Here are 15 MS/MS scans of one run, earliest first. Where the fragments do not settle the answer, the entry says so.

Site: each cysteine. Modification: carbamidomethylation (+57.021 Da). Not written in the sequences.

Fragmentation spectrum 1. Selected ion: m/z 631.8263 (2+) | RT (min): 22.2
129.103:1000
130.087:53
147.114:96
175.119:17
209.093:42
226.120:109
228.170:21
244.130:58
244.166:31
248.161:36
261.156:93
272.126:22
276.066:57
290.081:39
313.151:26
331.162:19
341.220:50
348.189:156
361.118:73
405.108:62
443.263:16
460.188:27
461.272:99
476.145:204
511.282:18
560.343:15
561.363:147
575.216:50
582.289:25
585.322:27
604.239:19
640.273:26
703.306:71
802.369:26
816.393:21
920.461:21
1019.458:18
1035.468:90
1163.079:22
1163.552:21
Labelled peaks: 147.11 is y1; 261.16 is y2; 348.19 is y3; 461.27 is y4; 560.34 is y5; 920.46 is y8; 1035.47 is y9; 1163.55 is y10; 582.29 is y10++; 228.17 is b2; 703.31 is b6; 802.37 is b7; 129.10 is y1-H2O; 130.09 is y1-NH3; 244.13 is y2-NH3; 331.16 is y3-NH3; 443.26 is y4-H2O; 361.12 is int. CEA; 405.11 is int. DCE; 460.19 is int. CEAV; 476.15 is int. DCEA
ID: VKDCEAVLSNK
Reliability: 99%
Other possibilities: -

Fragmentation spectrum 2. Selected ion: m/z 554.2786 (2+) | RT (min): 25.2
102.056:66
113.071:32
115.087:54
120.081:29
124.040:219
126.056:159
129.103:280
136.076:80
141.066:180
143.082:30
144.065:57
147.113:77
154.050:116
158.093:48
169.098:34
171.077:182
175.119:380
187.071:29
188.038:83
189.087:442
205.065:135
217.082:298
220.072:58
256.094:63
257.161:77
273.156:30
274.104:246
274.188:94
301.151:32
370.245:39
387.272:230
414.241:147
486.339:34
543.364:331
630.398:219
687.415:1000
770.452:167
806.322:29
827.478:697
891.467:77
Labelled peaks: 175.12 is y1; 274.19 is y2; 387.27 is y3; 486.34 is y4; 543.36 is y5; 630.40 is y6; 687.42 is y7; 891.47 is y9; 217.08 is b2; 274.10 is b3; 158.09 is y1-NH3; 257.16 is y2-NH3; 370.25 is y3-NH3; 770.45 is y8-CH4SO; 827.48 is y9-CH4SO; 256.09 is b3-H2O; 189.09 is a2; 187.07 is int. EG; 205.07 is int. GM[Oxidation]; 301.15 is int. GSGV; 102.06 is E immonium
ID: SEGM[Oxidation]GSGVIVR
Reliability: 99%
Other possibilities: -

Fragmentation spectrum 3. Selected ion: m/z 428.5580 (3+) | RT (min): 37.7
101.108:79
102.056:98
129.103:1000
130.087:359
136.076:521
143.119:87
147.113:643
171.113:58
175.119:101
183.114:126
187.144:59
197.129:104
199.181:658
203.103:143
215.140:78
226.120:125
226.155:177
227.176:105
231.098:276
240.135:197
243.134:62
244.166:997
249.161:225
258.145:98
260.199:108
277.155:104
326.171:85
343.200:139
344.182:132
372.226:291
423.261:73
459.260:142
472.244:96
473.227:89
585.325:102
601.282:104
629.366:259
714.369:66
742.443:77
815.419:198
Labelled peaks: 147.11 is y1; 260.20 is y2; 423.26 is y3; 601.28 is b5; 129.10 is y1-H2O; 130.09 is y1-NH3; 101.11 is a1; 102.06 is E immonium; 136.08 is Y immonium
ID: KLDEDM[Oxidation]LYIK
Reliability: 90%
Other possibilities: -

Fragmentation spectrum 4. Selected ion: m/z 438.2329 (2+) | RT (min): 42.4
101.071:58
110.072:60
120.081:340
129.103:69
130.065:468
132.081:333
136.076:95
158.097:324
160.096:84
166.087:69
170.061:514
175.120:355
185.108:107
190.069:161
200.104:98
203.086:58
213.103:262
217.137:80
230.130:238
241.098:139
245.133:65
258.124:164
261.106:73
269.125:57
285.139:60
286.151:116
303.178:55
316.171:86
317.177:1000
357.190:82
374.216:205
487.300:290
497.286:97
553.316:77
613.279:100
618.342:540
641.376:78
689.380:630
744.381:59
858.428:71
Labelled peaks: 175.12 is y1; 303.18 is y2; 374.22 is y3; 487.30 is y4; 618.34 is y5; 689.38 is y6; 258.12 is b2; 286.15 is y2-NH3; 357.19 is y3-NH3; 230.13 is a2; 316.17 is int. AML; 101.07 is Q immonium
ID: WAMLAQR
Reliability: 99%
Other possibilities: -

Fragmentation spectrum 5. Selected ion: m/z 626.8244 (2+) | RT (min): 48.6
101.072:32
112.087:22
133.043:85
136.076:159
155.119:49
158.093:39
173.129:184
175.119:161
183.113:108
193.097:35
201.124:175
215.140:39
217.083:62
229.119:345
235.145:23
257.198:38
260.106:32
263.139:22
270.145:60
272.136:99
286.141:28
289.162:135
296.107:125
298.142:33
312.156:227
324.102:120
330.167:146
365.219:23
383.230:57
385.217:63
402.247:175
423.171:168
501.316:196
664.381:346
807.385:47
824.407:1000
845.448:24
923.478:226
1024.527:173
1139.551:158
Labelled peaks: 175.12 is y1; 289.16 is y2; 402.25 is y3; 501.32 is y4; 664.38 is y5; 824.41 is y6; 923.48 is y7; 1024.53 is y8; 1139.55 is y9; 229.12 is b2; 330.17 is b3; 158.09 is y1-NH3; 272.14 is y2-NH3; 385.22 is y3-NH3; 807.39 is y6-NH3; 312.16 is b3-H2O; 201.12 is a2; 217.08 is int. DT; 235.15 is int. YV-CO; 260.11 is int. VC; 263.14 is int. YV; 296.11 is int. CY-CO; 324.10 is int. CY; 423.17 is int. VCY; 112.09 is R-NH3 immonium; 133.04 is C(cam) immonium; 136.08 is Y immonium
ID: LDTVCYVLNR
Reliability: 99%
Other possibilities: -

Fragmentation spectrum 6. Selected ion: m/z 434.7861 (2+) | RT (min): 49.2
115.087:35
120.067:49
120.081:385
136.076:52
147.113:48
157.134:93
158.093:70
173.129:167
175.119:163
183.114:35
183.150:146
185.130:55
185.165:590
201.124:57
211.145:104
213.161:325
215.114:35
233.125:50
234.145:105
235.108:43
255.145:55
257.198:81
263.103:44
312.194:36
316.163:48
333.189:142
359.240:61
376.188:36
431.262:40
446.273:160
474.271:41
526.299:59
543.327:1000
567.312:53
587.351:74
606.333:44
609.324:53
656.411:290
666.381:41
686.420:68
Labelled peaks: 175.12 is y1; 333.19 is y3; 446.27 is y4; 543.33 is y5; 656.41 is y6; 213.16 is b2; 158.09 is y1-NH3; 215.11 is y2-NH3; 316.16 is y3-NH3; 526.30 is y5-NH3; 185.17 is a2; 183.15 is int. LP-CO; 211.15 is int. LP; 312.19 is int. PLT
ID: LVLPLTGR
Reliability: 99%
Other possibilities: -

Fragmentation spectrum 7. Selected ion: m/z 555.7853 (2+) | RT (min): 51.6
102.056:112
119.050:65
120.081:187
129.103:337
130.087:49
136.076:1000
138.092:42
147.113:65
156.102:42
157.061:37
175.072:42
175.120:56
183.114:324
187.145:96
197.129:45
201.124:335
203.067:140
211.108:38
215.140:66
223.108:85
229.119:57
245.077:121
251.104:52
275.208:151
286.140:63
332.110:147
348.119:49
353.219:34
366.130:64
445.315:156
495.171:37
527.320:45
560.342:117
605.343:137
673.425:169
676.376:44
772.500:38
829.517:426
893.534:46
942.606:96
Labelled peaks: 175.12 is y1; 605.34 is y5; 676.38 is y6; 120.08 is F immonium
ID: ADFTAPSVFR
Reliability: 90%
Other possibilities: -
Looks chimeric with: EVYSDEIGVLDGIKK (3+), giving 147.11 is y1; 229.12 is b2; 275.21 is y2; 445.32 is y4; 560.34 is y5; 673.43 is y6; 829.52 is y8

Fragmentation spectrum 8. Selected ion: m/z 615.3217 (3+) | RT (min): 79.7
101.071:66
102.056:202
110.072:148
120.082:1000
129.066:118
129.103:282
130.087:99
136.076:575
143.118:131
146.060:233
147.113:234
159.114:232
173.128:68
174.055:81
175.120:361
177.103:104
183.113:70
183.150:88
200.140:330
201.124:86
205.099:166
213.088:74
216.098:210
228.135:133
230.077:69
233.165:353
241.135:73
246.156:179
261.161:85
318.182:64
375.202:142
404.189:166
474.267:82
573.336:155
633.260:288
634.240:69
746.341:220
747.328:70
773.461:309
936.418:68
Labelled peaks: 175.12 is y1; 246.16 is y2; 474.27 is y4; 573.34 is y5; 773.46 is y7; 228.14 is b2; 375.20 is b3; 200.14 is a2; 102.06 is E immonium; 120.08 is F immonium
ID: NLFPDNCPITVVVEAR
Reliability: 90%
Other possibilities: -

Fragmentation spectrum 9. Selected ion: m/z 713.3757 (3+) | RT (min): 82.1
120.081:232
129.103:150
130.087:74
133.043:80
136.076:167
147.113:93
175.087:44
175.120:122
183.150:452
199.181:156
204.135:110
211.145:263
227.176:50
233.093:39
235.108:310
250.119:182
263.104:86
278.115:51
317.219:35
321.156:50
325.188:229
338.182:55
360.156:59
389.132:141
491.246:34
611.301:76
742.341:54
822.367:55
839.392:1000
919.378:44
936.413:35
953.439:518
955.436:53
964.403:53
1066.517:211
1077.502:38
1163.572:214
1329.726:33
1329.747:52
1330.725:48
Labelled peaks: 147.11 is y1; 1329.73 is y12; 227.18 is b2; 129.10 is y1-H2O; 130.09 is y1-NH3; 199.18 is a2; 120.08 is F immonium; 133.04 is C(cam) immonium; 1330.73 is y12 13C
ID: ILSSCFTPEETGIKSDLIK
Reliability: 60%
Other possibilities: -

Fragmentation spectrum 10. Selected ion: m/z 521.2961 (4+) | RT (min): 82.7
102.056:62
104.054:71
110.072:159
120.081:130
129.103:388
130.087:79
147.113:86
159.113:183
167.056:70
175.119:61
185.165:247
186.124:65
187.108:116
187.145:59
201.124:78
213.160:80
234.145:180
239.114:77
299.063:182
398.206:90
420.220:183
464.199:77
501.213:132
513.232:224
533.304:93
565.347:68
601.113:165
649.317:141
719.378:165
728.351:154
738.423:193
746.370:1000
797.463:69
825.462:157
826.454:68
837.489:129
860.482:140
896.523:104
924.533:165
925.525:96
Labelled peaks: 147.11 is y1; 234.15 is y2; 464.20 is y4; 649.32 is y6; 746.37 is y7; 187.11 is b2; 924.53 is b9; 129.10 is y1-H2O; 130.09 is y1-NH3; 159.11 is a2; 398.21 is int. PGKD; 513.23 is int. PGKDD
ID: VSSGIRPNLVVTIPGKDDSK
Reliability: 90%
Other possibilities: -

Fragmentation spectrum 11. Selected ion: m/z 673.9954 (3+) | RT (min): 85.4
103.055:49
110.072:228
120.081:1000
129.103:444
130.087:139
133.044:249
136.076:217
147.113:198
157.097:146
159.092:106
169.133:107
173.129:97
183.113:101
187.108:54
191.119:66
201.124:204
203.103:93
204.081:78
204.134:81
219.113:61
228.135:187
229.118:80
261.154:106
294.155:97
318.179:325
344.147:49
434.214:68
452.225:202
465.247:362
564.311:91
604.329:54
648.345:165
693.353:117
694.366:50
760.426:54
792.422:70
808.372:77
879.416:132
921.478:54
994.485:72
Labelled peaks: 147.11 is y1; 204.13 is y2; 261.15 is y3; 318.18 is y4; 465.25 is y5; 564.31 is y6; 693.35 is y7; 792.42 is y8; 994.49 is y10; 157.10 is b2; 294.16 is b3; 452.23 is b5; 648.35 is b7; 808.37 is b8; 879.42 is b9; 130.09 is y1-NH3; 187.11 is y2-NH3; 434.21 is b5-H2O; 129.10 is a2; 191.12 is int. AF-CO; 201.12 is int. VE-CO; 219.11 is int. AF; 229.12 is int. VE; 344.15 is int. DVE; 110.07 is H immonium; 120.08 is F immonium; 133.04 is C(cam) immonium
ID: VGHASPVCAFSDVEVFGGGK
Reliability: 99%
Other possibilities: -

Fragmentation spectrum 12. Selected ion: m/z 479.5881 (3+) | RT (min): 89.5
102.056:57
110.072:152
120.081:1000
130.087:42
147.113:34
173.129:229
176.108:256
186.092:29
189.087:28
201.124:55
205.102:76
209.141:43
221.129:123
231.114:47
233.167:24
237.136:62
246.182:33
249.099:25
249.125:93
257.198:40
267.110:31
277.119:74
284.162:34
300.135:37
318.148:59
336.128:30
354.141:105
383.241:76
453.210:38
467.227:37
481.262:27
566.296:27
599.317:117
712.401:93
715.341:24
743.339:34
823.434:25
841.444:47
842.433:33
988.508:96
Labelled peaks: 147.11 is y1; 246.18 is y2; 383.24 is y3; 599.32 is y5; 712.40 is y6; 841.44 is y7; 988.51 is y8; 249.13 is b2; 130.09 is y1-NH3; 823.43 is y7-H2O; 231.11 is b2-H2O; 318.15 is b3-H2O; 221.13 is a2; 173.13 is int. SI-CO; 189.09 is int. TS; 201.12 is int. SI; 209.14 is int. HV-CO; 237.14 is int. HV; 249.10 is int. EH-H2O; 267.11 is int. EH; 277.12 is int. FE; 354.14 is int. SEH; 453.21 is int. SEHV; 467.23 is int. LSEH; 102.06 is E immonium; 110.07 is H immonium; 120.08 is F immonium
ID: FTSIFELSEHVK
Reliability: 99%
Other possibilities: -

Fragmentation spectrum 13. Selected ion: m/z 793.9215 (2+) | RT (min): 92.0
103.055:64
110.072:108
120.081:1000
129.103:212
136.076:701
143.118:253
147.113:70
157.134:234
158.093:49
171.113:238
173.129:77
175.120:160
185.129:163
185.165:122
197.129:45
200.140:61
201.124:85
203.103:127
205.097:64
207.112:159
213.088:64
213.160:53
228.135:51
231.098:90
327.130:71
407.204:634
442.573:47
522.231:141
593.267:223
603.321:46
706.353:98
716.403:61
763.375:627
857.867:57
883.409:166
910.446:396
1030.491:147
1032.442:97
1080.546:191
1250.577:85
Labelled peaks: 147.11 is y1; 231.10 is b2; 129.10 is y1-H2O; 213.09 is b2-H2O; 327.13 is b3-H2O; 910.45 is b8-H2O; 203.10 is a2
ID: TENIEDLLAQIAEK
Reliability: 60%
Other possibilities: -

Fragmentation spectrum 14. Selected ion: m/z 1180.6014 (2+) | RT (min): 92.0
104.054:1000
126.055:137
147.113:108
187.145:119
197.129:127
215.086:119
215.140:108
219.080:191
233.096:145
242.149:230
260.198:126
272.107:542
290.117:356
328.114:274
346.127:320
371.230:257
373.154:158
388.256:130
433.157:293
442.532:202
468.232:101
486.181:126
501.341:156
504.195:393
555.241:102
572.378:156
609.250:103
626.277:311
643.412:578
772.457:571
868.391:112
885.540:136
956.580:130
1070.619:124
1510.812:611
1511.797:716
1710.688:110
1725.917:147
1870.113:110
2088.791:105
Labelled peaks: 147.11 is y1; 260.20 is y2; 388.26 is y3; 501.34 is y4; 572.38 is y5; 643.41 is y6; 772.46 is y7; 885.54 is y8; 956.58 is y9; 1070.62 is y10; 1510.81 is y14; 1725.92 is y16; 290.12 is b3; 371.23 is y3-NH3; 272.11 is b3-H2O; 504.20 is b5-H2O; 187.15 is int. TI-CO; 197.13 is int. TI-H2O; 215.09 is int. MT-H2O; 215.14 is int. TI; 219.08 is int. SM; 233.10 is int. MT; 242.15 is int. LQ; 328.11 is int. PDD; 555.24 is int. PDDLN; 626.28 is int. PDDLNA; 104.05 is M immonium
ID: ASMMTITNPDDLNAIEAALQLK
Reliability: 99%
Other possibilities: -

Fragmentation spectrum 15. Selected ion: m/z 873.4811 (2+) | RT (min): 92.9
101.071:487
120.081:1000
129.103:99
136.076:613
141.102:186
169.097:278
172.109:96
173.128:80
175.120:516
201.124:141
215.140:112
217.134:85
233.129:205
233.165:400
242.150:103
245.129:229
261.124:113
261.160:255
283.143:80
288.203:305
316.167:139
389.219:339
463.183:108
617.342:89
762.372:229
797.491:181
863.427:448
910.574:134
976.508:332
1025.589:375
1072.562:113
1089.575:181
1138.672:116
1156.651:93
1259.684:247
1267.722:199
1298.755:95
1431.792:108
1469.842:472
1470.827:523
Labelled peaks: 175.12 is y1; 288.20 is y2; 797.49 is y7; 910.57 is y8; 1025.59 is y9; 1138.67 is y10; 1267.72 is y11; 169.10 is b2; 316.17 is b3; 141.10 is a2; 217.13 is int. PF-CO; 245.13 is int. PF; 120.08 is F immonium; 136.08 is Y immonium
ID: APFYEIDLPEVIALR
Reliability: 99%
Other possibilities: -

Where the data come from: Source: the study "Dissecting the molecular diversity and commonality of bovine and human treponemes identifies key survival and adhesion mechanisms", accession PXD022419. The protease used was trypsin. Note that the instrument was Q Exactive.